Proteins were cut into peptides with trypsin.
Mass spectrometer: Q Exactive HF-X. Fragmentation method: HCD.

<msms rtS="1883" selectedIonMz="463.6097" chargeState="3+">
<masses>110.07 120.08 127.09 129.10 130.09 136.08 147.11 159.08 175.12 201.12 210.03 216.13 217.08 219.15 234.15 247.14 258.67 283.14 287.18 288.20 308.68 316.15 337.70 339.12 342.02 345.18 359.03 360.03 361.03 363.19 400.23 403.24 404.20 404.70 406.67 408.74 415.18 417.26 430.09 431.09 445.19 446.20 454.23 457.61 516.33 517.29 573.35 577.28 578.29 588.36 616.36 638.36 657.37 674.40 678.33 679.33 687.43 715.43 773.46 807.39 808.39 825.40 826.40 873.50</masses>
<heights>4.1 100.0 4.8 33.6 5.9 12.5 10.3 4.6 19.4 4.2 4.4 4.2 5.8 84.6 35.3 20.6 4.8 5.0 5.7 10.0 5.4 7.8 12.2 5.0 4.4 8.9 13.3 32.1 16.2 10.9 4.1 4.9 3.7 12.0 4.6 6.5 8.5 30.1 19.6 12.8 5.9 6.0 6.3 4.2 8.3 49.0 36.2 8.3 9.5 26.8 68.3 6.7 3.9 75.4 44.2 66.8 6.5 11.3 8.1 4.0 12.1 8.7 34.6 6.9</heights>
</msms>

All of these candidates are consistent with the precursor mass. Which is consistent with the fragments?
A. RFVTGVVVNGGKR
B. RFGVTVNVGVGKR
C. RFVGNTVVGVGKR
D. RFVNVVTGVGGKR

D = RFVNVVTGVGGKR.

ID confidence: 0.99
Fragment matches: 120.08 is imm. F, 219.15 is int(FV-CO), 674.40 is y7, 616.36 is b5, 517.29 is b4, 573.35 is y6, 417.26 is y4, 588.36 is a5, 247.14 is int(FV), 175.12 is y1, 337.70 is y7++, 715.43 is b6, 516.33 is y5, 773.46 is y8, 873.50 is b8, 687.43 is a6, 408.74 is b7++, 287.18 is y6++, 308.68 is b5++, 403.24 is b3, 258.67 is y5++, 159.08 is int(TG), 457.61 is p-H2O+++, 201.12 is int(VT), 400.23 is y4-NH3, 657.37 is y7-NH3